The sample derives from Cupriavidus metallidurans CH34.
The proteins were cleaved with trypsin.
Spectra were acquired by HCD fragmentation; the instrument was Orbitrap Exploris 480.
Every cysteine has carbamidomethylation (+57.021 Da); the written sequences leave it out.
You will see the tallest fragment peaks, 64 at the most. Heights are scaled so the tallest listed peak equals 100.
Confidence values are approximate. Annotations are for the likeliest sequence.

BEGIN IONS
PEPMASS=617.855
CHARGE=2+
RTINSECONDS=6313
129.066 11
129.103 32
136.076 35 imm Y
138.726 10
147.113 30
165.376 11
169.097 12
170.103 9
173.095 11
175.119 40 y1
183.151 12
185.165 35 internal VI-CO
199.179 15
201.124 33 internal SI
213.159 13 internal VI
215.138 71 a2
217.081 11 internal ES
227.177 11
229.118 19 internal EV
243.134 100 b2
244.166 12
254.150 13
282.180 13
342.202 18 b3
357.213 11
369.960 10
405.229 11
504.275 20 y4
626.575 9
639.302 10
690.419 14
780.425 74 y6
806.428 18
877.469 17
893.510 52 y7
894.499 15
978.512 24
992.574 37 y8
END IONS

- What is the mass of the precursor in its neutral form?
  1233.695 Da [(m/z − 1.00728) × 2].

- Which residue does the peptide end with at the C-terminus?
  It is arginine (R).

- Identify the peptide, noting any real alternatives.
  LEVIYLESIR
ID confidence: 99%
Close rivals: none close

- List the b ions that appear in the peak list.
  b2 and b3.

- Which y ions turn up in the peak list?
  y1, y4, y6, y7 and y8.

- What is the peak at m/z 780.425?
  The peak at m/z 780.425 is the ion y6, which here means the last 6 residues (YLESIR), charge 1+.